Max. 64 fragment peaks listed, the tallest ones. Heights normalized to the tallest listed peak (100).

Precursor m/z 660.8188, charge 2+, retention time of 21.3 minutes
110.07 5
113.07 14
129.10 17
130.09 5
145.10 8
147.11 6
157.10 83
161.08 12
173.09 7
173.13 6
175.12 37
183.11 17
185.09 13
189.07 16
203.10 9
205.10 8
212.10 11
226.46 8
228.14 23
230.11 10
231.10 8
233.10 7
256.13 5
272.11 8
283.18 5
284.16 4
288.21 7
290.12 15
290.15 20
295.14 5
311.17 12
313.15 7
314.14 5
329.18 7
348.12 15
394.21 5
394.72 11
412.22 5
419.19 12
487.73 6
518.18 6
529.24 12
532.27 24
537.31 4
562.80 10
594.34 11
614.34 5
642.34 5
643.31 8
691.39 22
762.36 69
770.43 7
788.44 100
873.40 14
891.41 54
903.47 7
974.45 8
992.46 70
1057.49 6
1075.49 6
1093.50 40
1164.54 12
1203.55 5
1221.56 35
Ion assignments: 157.10 -> b2 | 992.46 -> y8 | 762.36 -> y6 | 891.41 -> y7 | 1093.50 -> y9 | 175.12 -> y1 | 1221.56 -> y11 | 532.27 -> y4 | 228.14 -> b3 | 129.10 -> a2 | 873.40 -> y7-H2O | 185.09 -> internal TT-H2O | 419.19 -> y3 | 311.17 -> b4-H2O | 1164.54 -> y10 | 212.10 -> internal GAT-H2O | 230.11 -> internal GAT | 203.10 -> internal TT | 231.10 -> internal TE | 145.10 -> internal AT-CO | 643.31 -> y5-H2O | 974.45 -> y8-H2O | 173.09 -> internal AT | 329.18 -> b4 | 1075.49 -> y9-H2O | 487.73 -> y8-H2O++ | 1203.55 -> y11-H2O | 412.22 -> b5-H2O
Best hit: VGATTETELEDR [secure]
Modifications: none
Theoretical neutral mass: 1319.6205 Da
Explained intensity: 60%
Measured neutral mass: 1319.623 Da
Residues whose order the peaks leave open: T7-E8, E10-D11

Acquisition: The enzyme used for digestion was trypsin. The peptide ions were fragmented by HCD.